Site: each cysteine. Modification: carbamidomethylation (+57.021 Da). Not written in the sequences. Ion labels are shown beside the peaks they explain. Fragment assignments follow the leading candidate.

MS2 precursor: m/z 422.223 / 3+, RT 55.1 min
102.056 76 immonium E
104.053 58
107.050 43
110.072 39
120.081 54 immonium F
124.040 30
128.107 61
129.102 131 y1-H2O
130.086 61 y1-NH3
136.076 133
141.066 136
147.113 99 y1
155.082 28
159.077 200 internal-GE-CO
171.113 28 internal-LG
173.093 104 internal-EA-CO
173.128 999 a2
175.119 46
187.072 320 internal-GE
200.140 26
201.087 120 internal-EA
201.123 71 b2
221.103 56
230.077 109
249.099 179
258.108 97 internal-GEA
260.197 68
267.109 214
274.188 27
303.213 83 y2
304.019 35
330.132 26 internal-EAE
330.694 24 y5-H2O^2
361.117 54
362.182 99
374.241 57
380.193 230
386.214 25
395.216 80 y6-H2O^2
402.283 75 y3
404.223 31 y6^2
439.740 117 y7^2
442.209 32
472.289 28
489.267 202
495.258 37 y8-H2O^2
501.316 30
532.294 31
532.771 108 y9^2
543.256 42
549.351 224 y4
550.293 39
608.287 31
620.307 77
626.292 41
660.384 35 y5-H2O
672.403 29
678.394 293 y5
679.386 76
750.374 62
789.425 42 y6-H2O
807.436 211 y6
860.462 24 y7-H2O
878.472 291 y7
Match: SLGEAEEFVRK (99%)
Elemental formula: C55H89N15O19 | Matched intensity: 62% | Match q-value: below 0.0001 | Observed mass: 1263.647 Da | Order taken from the database: S1-L2, G3-E4
Another precursor seems to contribute: EHLYTMDNLK [z=3] - 260.197 -> y2, 267.109 -> b2, 374.241 -> y3, 380.193 -> b3, 489.267 -> y4, 543.256 -> b4, 620.307 -> y5

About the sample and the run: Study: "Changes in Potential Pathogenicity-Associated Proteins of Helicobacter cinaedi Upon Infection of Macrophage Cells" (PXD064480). The origin of the sample is Helicobacter cinaedi CCUG 18818 = ATCC BAA-847. Sample details: strain: ATCC BAA-847. The digest was prepared with trypsin. Mass spectrometer used: Q Exactive HF.